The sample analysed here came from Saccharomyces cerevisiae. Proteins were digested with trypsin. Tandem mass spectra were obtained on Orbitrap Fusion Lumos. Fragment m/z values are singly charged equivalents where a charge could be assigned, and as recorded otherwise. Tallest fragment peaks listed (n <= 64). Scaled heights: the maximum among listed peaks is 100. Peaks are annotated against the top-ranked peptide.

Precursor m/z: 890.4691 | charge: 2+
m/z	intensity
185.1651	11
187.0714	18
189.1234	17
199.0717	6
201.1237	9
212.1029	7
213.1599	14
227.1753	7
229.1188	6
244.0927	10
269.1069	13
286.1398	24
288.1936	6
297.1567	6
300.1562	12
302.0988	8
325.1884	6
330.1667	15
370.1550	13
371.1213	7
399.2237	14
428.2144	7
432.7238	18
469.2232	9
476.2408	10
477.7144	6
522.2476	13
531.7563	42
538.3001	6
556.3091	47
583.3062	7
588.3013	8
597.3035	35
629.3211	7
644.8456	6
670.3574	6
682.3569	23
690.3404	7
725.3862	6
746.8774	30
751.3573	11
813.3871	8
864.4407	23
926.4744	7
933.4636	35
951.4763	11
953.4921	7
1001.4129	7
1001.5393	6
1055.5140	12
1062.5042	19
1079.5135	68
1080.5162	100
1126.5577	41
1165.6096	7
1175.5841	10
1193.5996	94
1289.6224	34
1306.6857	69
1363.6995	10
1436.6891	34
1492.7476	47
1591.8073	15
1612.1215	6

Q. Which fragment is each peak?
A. [(189.12, "y2 +IG"), (288.19, "y3 +V"), (269.11, "b2 +MH"), (370.16, "b3 +T"), (469.22, "b4 +V"), (751.36, "b7 +APN"), (864.44, "b8 +L"), (432.72, "b8(2+)"), (951.48, "b9 +S"), (476.24, "b9(2+)"), (1080.52, "b10 +E"), (1193.60, "b11 +L"), (597.30, "b11(2+)"), (1306.69, "b12 +I"), (1363.70, "b13 +G"), (682.36, "b13(2+)"), (1492.75, "b14 +E"), (746.88, "b14(2+)"), (1591.81, "b15 +V"), (399.22, "y4-18"), (522.25, "b5-18"), (933.46, "b9-18"), (1062.50, "b10-18"), (531.76, "b10-18(2+)"), (1175.58, "b11-18"), (588.30, "b11-18(2+)"), (644.85, "b12-18(2+)"), (1165.61, "a11"), (185.17, "VI-28 internal"), (187.07, "GE internal"), (201.12, "TV internal"), (212.10, "PN internal"), (213.16, "VI internal"), (227.18, "LI internal"), (229.12, "EV internal"), (286.14, "GEV internal"), (300.16, "IGE internal"), (325.19, "PNL internal"), (330.17, "LSE internal")]

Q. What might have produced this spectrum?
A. MHTVAPNLSELIGEVIG (high)

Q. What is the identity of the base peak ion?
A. The peak at m/z 1080.5162 belongs to b10, i.e. the first 10 residues (MHTVAPNLSE), charge 1+.